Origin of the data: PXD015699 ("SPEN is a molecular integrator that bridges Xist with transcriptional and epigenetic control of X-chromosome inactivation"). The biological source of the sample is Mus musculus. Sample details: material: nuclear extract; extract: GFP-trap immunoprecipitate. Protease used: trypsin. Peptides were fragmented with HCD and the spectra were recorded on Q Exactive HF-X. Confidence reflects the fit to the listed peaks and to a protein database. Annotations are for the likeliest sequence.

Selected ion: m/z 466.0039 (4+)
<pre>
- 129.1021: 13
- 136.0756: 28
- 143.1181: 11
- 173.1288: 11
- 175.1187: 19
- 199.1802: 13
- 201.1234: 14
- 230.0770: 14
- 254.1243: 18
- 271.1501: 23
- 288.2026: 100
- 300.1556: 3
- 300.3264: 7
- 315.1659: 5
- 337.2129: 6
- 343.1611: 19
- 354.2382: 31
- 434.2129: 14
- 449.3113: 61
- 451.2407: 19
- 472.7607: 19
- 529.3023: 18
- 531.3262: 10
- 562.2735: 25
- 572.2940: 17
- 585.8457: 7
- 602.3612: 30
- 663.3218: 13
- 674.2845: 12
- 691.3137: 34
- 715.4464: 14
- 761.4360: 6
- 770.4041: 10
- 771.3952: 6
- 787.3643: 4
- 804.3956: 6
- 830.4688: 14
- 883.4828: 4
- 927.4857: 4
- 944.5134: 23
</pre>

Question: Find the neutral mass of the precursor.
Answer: Neutral mass = 4 × (m/z − 1.00728) = 1859.986 Da.

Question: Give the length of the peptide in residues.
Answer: 15 residues long.

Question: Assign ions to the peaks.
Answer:
| m/z | ion |
|---|---|
| 175.1187 | y(1) |
| 288.2026 | y(2) |
| 531.3262 | y(4) |
| 602.3612 | y(5) |
| 715.4464 | y(6) |
| 830.4688 | y(7) |
| 944.5134 | y(8) |
| 472.7607 | y(8) 2+ |
| 529.3023 | y(9) 2+ |
| 585.8457 | y(10) 2+ |
| 271.1501 | b(2) |
| 434.2129 | b(3) |
| 562.2735 | b(4) |
| 691.3137 | b(5) |
| 804.3956 | b(6) |
| 927.4857 | y(8)-NH3 |
| 254.1243 | b(2)-NH3 |
| 674.2845 | b(5)-NH3 |
| 787.3643 | b(6)-NH3 |
| 663.3218 | a(5) |
| 230.0770 | internal ND |
| 300.1556 | internal DIA |
| 315.1659 | internal AKD |
| 343.1611 | internal IND |
| 136.0756 | imm Y |

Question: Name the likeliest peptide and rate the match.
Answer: NRYQELINDIAKDIR
Confidence: 99%

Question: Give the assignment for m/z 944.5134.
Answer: The peak at m/z 944.5134 belongs to y(8), i.e. the last 8 residues (NDIAKDIR), charge 1+.

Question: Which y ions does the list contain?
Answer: y1, y2, y4, y5, y6, y7, y8, y9 and y10.